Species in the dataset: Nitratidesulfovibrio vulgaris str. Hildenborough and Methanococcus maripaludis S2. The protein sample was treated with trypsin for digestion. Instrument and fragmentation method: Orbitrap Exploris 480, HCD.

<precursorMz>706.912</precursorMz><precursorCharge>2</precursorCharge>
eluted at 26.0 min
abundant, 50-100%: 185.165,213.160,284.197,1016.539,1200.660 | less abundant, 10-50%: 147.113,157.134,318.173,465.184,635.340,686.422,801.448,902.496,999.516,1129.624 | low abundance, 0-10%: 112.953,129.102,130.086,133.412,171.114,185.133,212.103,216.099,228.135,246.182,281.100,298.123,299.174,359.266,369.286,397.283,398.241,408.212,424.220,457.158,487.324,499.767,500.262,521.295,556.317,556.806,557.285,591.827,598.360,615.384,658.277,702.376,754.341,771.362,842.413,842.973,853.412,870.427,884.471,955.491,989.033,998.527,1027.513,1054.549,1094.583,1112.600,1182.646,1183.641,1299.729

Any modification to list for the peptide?
No modifications to list.

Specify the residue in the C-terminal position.
Residue: lysine (K).

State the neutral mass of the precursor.
Take the m/z, subtract 1.00728, multiply what remains by 2, and you get 1411.809 Da.

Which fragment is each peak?
129.102 (y1-H2O) | 130.086 (y1-NH3) | 147.113 (y1) | 171.114 (internal VA) | 185.165 (a2) | 213.160 (b2) | 216.099 (internal NT) | 228.135 (internal IN) | 246.182 (y2) | 284.197 (b3) | 299.174 (internal AIN) | 359.266 (y3) | 369.286 (a4) | 397.283 (b4) | 398.241 (internal VAIN) | 487.324 (y4) | 499.767 (y9-H2O 2+) | 500.262 (y9-NH3 2+) | 556.806 (y10-NH3 2+) | 591.827 (y11-H2O 2+) | 598.360 (y5-NH3) | 615.384 (y5) | 686.422 (y6) | 801.448 (y7) | 902.496 (y8) | 998.527 (y9-H2O) | 999.516 (y9-NH3) | 1016.539 (y9) | 1054.549 (b10) | 1112.600 (y10-NH3) | 1129.624 (y10) | 1182.646 (y11-H2O) | 1183.641 (y11-NH3) | 1200.660 (y11) | 1299.729 (y12)

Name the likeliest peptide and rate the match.
1) IVAINTDAQQLVK	confident, 99%

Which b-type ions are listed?
b2, b3, b4 and b10.

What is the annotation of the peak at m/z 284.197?
That's b3 at m/z 284.197, in other words the first 3 residues (IVA), charge 1+.

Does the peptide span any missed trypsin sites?
Missed sites: 0.

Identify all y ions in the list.
y1, y2, y3, y4, y5, y6, y7, y8, y9, y10, y11 and y12.